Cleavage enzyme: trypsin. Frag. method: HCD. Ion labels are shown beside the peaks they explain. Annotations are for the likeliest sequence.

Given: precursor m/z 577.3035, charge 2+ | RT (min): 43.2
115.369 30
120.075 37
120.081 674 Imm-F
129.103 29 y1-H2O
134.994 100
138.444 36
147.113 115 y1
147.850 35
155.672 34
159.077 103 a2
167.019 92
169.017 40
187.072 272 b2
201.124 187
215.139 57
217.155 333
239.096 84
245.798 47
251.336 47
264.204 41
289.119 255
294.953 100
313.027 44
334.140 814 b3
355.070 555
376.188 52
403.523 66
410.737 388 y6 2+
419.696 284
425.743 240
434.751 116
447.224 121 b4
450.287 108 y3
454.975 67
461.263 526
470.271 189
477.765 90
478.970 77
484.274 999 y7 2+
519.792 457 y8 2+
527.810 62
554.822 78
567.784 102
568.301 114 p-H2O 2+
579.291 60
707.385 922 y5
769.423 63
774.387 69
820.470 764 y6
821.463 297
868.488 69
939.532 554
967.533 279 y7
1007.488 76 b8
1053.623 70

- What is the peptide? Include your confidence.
  DAFLEQFRK
Probability correct: 99%
Alternatives: none

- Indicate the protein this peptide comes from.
  Tubulin gamma-2 chain (TUBG2, Q9NRH3), residues 402 to 410.